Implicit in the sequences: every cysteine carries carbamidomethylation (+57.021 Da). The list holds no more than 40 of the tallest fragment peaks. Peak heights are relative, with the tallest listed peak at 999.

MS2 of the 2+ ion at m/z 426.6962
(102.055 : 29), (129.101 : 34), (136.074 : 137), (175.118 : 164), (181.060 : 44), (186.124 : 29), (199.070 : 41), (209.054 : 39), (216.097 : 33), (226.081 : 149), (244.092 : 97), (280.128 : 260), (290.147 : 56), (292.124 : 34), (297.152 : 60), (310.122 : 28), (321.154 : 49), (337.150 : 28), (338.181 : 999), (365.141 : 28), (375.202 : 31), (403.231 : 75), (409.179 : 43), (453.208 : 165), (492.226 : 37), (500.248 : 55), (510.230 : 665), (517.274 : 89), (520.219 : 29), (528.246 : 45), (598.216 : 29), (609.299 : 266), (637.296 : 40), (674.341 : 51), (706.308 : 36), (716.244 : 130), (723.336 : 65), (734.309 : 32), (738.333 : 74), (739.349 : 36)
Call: ENVGDYR, very high
Mods: none | Formula: C35H53N11O14 | Theoretical neutral mass: 851.3773 Da | Error: +0.6 ppm | Bond coverage: 6 of 6 | Observed mass: 851.378 Da | Residues whose order the peaks leave open: none
Interpreted peaks: 102.055 [a1] | 136.074 [imm(Y)] | 175.118 [y1] | 216.097 [a2] | 226.081 [b2-H2O] | 244.092 [b2] | 321.154 [y2-NH3] | 338.181 [y2] | 453.208 [y3] | 510.230 [y4] | 609.299 [y5] | 706.308 [y6-NH3] | 723.336 [y6]

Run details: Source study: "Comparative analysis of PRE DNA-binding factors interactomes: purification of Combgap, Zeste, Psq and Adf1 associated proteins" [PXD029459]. The sample under study is from Drosophila melanogaster. Sample details: strain: S2 cells; material: nuclear extract; extract: immunoprecipitation eluate. The protease used was trypsin. The experiment used Orbitrap Fusion Lumos as its mass spectrometer.